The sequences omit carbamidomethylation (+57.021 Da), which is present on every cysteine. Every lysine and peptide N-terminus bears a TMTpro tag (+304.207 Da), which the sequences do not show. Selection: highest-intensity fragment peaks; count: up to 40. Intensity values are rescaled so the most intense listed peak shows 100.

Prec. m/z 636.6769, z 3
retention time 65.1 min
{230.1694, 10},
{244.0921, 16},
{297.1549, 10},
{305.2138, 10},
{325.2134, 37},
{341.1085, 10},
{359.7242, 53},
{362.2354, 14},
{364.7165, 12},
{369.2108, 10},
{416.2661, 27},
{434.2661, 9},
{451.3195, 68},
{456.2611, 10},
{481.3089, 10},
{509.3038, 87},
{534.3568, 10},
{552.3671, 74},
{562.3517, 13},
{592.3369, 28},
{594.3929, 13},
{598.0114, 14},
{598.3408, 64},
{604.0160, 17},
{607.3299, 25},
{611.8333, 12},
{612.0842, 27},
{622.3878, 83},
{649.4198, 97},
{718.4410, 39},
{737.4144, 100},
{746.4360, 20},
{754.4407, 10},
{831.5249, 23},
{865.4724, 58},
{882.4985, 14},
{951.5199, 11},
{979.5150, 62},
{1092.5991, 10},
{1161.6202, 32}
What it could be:
1) GFIDQNLS[Phospho]PTK (prob. 99%)
PTMs: phosphorylation on S8
Precursor mass error: +2.0 ppm
Matched intensity: 76%
Bonds covered: 10 of 10
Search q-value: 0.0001
Protein match: Transcription factor Dp-2 (TFDP2, Q14188)
Location: 17-27
Organism: Homo sapiens
Order taken from the database: none
Assigned peaks: DQ internal = 244.0921, cleaved tag = 305.2138, y3 2+ = 325.2134, y4-H3PO4 2+ = 359.7242, b1 = 362.2354, y5-H3PO4 2+ = 416.2661, y1 = 451.3195, a2 = 481.3089, b2 = 509.3038, y2-H2O = 534.3568, y2 = 552.3671, a3 = 594.3929, prec-H3PO4 3+ = 604.0160, b3 = 622.3878, y3 = 649.4198, y4-H3PO4 = 718.4410, b4 = 737.4144, y5-H3PO4 = 831.5249, b5 = 865.4724, a6 = 951.5199, b6 = 979.5150, b7 = 1092.5991, b8-H3PO4 = 1161.6202

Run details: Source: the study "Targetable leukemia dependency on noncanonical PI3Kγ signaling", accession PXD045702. Sample from Homo sapiens. Experimental condition: extract: phosphopeptide enrichment (Fe-NTA). The digest was prepared with trypsin. Fragment spectra were generated by HCD and measured on Orbitrap Fusion Lumos.